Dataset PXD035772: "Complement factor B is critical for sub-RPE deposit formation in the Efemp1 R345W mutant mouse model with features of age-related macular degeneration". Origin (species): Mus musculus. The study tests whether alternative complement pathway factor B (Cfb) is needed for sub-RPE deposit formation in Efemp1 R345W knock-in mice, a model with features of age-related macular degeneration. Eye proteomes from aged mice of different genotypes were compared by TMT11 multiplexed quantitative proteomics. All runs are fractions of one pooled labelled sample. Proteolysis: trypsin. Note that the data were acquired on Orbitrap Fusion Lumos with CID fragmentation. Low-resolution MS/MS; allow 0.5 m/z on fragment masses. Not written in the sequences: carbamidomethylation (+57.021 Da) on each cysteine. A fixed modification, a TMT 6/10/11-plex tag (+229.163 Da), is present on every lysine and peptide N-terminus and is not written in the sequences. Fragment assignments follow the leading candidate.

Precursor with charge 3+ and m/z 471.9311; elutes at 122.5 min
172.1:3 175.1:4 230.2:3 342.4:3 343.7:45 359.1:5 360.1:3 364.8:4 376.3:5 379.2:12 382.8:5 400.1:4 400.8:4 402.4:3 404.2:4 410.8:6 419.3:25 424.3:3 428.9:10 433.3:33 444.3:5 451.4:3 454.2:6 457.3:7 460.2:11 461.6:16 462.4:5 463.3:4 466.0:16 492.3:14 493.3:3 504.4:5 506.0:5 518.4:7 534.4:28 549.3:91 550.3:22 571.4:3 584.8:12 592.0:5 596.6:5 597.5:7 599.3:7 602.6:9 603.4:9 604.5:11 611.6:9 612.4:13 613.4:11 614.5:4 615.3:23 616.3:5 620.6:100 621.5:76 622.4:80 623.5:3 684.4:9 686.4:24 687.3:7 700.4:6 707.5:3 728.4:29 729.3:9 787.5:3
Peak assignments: no ion series assigned
Candidate peptides: unidentified
Observed mass: 1412.771 Da